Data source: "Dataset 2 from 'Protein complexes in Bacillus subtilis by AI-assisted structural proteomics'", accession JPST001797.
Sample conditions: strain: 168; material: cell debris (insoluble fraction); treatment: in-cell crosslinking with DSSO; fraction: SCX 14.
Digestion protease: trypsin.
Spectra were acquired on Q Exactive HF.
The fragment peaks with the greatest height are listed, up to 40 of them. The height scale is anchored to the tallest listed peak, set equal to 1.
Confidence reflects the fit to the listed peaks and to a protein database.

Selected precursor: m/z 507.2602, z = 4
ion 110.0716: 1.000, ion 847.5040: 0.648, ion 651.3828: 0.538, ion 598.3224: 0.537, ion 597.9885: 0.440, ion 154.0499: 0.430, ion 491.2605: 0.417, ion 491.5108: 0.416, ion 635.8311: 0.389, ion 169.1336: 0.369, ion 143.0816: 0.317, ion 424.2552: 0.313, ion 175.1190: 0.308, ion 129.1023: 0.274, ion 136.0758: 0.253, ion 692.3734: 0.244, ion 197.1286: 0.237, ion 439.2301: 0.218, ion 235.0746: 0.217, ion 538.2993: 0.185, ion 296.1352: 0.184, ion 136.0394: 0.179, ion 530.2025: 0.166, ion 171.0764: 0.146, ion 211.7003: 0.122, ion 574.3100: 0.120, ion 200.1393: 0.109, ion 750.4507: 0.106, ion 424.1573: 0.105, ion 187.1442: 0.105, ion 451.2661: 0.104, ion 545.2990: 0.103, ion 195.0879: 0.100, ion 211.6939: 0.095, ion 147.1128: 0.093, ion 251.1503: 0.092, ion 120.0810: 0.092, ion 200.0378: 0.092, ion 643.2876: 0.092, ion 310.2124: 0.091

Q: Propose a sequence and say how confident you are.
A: SM(ox)ASHILNDGHPVLVYTR [99%]

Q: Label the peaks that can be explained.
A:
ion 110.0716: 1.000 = imm. H, ion 847.5040: 0.648 = y7+, ion 651.3828: 0.538 = y5+, ion 598.3224: 0.537 = y16+++ isotope, ion 597.9885: 0.440 = y16+++, ion 154.0499: 0.430 = ?, ion 491.2605: 0.417 = p-CH4SO++++, ion 491.5108: 0.416 = p-CH4SO++++ isotope, ion 635.8311: 0.389 = y11++, ion 169.1336: 0.369 = int PV-CO, ion 143.0816: 0.317 = ?, ion 424.2552: 0.313 = y7++, ion 175.1190: 0.308 = y1+, ion 129.1023: 0.274 = ?, ion 136.0758: 0.253 = imm. Y, ion 692.3734: 0.244 = y12++, ion 197.1286: 0.237 = int PV, ion 439.2301: 0.218 = y3+, ion 235.0746: 0.217 = b2+, ion 538.2993: 0.185 = y4+, ion 296.1352: 0.184 = int ASH, ion 136.0394: 0.179 = ?, ion 530.2025: 0.166 = b5+, ion 171.0764: 0.146 = b2-CH4SO+, ion 211.7003: 0.122 = ?, ion 574.3100: 0.120 = y15+++, ion 200.1393: 0.109 = ?, ion 750.4507: 0.106 = y6+, ion 424.1573: 0.105 = int NDGH, ion 187.1442: 0.105 = ?, ion 451.2661: 0.104 = int SHIL, ion 545.2990: 0.103 = y14+++, ion 195.0879: 0.100 = int GH, ion 211.6939: 0.095 = ?, ion 147.1128: 0.093 = ?, ion 251.1503: 0.092 = int HI, ion 120.0810: 0.092 = ?, ion 200.0378: 0.092 = ?, ion 643.2876: 0.092 = b6+, ion 310.2124: 0.091 = int PVL

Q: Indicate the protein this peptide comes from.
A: Uncharacterized oxidoreductase YkwC (ykwC, O34948), residues 16 to 33.

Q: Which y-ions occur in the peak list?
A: y1, y3, y4, y5, y6, y7, y11, y12, y14, y15 and y16.

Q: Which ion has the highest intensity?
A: The peak at m/z 110.0716 is assigned to imm. H, which represents the immonium ion of histidine.

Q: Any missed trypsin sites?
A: No site was missed.